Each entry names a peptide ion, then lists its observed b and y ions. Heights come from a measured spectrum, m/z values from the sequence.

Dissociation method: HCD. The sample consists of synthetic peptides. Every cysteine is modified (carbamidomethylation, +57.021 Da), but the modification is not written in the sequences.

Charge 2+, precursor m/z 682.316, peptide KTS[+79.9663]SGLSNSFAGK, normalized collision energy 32
	147.113 | 35.7 "y1"
	204.134 | 100.0 "y2"
	230.150 | 34.3 "b2"
	275.171 | 74.3 "y3"
	422.240 | 24.3 "y4"
	509.272 | 22.9 "y5"
	623.315 | 14.3 "y6"
	654.286 | 11.4 "b6"
	710.347 | 52.9 "y7"
	823.431 | 18.6 "y8"
	855.361 | 8.6 "b8"
	880.452 | 25.7 "y9"
	942.393 | 20.0 "b9"
	967.484 | 82.8 "y10"
	1089.461 | 5.7 "b10"
	1134.483 | 10.0 "y11"
	1160.498 | 7.1 "b11"
	1217.520 | 7.1 "b12"
	1235.530 | 5.7 "y12"

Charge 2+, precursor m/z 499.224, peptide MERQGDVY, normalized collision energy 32
	182.081 | 35.0 "y1"
	261.090 | 2.0 "b2"
	281.150 | 3.0 "y2"
	359.153 | 11.0 "b6++"
	417.191 | 5.0 "b3"
	545.250 | 1.0 "b4"
	602.271 | 2.0 "b5"
	717.298 | 100.0 "b6"
	737.358 | 5.0 "y6"
	816.367 | 18.0 "b7"
	866.400 | 4.0 "y7"

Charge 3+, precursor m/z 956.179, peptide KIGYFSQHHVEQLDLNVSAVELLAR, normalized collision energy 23
	784.404 | 66.7 "b13++"
	841.918 | 66.7 "b14++"
	858.504 | 100.0 "y8"
	898.460 | 66.7 "b15++"
	955.481 | 66.7 "b16++"
	1005.016 | 66.7 "b17++"
	1071.616 | 33.3 "y10"

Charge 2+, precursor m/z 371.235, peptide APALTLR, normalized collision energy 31
	169.097 | 40.0 "b2"
	175.119 | 33.0 "y1"
	240.134 | 9.0 "b3"
	288.203 | 8.0 "y2"
	335.716 | 44.0 "y6++"
	353.218 | 3.0 "b4"
	389.251 | 26.0 "y3"
	502.335 | 52.0 "y4"
	573.372 | 100.0 "y5"
	670.425 | 17.0 "y6"

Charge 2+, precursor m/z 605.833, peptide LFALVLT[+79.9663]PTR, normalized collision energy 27
	175.119 | 9.0 "y1"
	261.160 | 82.0 "b2"
	332.197 | 86.0 "b3"
	373.219 | 37.0 "y3"
	383.697 | 14.0 "y6++"
	440.239 | 11.0 "y7++"
	445.281 | 34.0 "b4"
	475.757 | 7.0 "y8++"
	544.349 | 16.0 "b5"
	549.291 | 11.0 "y9++"
	554.233 | 17.0 "y4"
	667.317 | 72.0 "y5"
	766.386 | 80.0 "y6"
	879.470 | 58.0 "y7"
	950.507 | 100.0 "y8"
	1097.575 | 15.0 "y9"

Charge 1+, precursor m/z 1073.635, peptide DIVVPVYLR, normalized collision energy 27
	175.119 | 23.0 "y1"
	229.118 | 5.0 "b2"
	288.203 | 2.0 "y2"
	328.187 | 22.0 "b3"
	427.255 | 9.0 "b4"
	451.266 | 4.0 "y3"
	524.308 | 4.0 "b5"
	623.376 | 3.0 "b6"
	647.388 | 16.0 "y5"
	746.456 | 6.0 "y6"
	786.440 | 4.0 "b7"
	845.524 | 3.0 "y7"
	899.524 | 2.0 "b8"
	958.608 | 100.0 "y8"

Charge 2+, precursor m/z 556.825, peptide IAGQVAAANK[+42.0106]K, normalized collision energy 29
	185.128 | 40.0 "b2"
	242.150 | 9.0 "b3"
	317.218 | 14.0 "y2"
	370.208 | 27.0 "b4"
	431.261 | 17.0 "y3"
	436.253 | 1.0 "y8++"
	464.764 | 2.0 "y9++"
	469.277 | 13.0 "b5"
	500.283 | 2.0 "y10++"
	502.298 | 27.0 "y4"
	540.314 | 4.0 "b6"
	573.336 | 42.0 "y5"
	611.351 | 3.0 "b7"
	644.373 | 100.0 "y6"
	682.388 | 1.0 "b8"
	743.441 | 51.0 "y7"
	871.500 | 3.0 "y8"
	928.521 | 38.0 "y9"
	999.558 | 17.0 "y10"

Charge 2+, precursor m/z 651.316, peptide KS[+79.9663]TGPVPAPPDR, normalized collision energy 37
	175.119 | 35.0 "y1"
	290.146 | 1.0 "y2"
	296.101 | 3.0 "b2"
	326.674 | 8.0 "y6++"
	387.199 | 3.0 "y3"
	484.251 | 32.0 "y4"
	555.289 | 6.0 "y5"
	652.341 | 100.0 "y6"
	751.410 | 6.0 "y7"
	848.462 | 25.0 "y8"
	905.484 | 23.0 "y9"
	1006.532 | 45.0 "y10"
	1173.530 | 1.0 "y11"

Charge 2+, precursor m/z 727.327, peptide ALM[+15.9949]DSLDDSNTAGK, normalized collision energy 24
	147.113 | 2.3 "y1"
	185.128 | 11.4 "b2"
	204.134 | 18.2 "y2"
	275.171 | 11.4 "y3"
	332.164 | 12.5 "b3"
	376.219 | 5.7 "y4"
	447.191 | 13.6 "b4"
	490.262 | 4.5 "y5"
	534.223 | 15.9 "b5"
	577.294 | 11.4 "y6"
	635.267 | 100.0 "y12++"
	647.307 | 10.2 "b6"
	691.809 | 14.8 "y13++"
	692.321 | 23.9 "y7"
	762.334 | 5.7 "b7"
	807.348 | 59.1 "y8"
	877.361 | 4.5 "b8"
	920.432 | 36.4 "y9"
	1007.464 | 28.4 "y10"
	1078.436 | 2.3 "b10"
	1122.491 | 51.1 "y11"
	1179.483 | 3.4 "b11"
	1250.521 | 3.4 "b12"
	1269.526 | 17.0 "y12"

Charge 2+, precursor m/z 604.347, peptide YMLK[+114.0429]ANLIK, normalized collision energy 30
	147.113 | 28.0 "y1"
	260.197 | 14.0 "y2"
	295.111 | 50.0 "b2"
	373.281 | 6.0 "y3"
	400.753 | 4.0 "y6++"
	408.195 | 5.0 "b3"
	457.295 | 43.0 "y7++"
	487.324 | 11.0 "y4"
	522.815 | 21.0 "y8++"
	558.361 | 46.0 "y5"
	650.333 | 6.0 "b4"
	721.370 | 4.0 "b5"
	800.499 | 57.0 "y6"
	835.413 | 4.0 "b6"
	913.583 | 100.0 "y7"
	948.497 | 11.0 "b7"
	1044.623 | 19.0 "y8"
	1061.581 | 5.0 "b8"

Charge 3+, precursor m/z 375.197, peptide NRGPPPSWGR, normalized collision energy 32
	164.590 | 6.0 "b3++"
	175.119 | 15.0 "y1"
	213.116 | 11.0 "b4++"
	232.140 | 4.0 "y2"
	253.130 | 2.0 "y4++"
	261.643 | 4.0 "b5++"
	271.151 | 9.0 "b2"
	301.656 | 2.0 "y5++"
	328.173 | 100.0 "b3"
	418.220 | 9.0 "y3"
	425.226 | 12.0 "b4"
	505.252 | 18.0 "y4"
	522.278 | 1.0 "b5"
	602.305 | 32.0 "y5"
	699.357 | 3.0 "y6"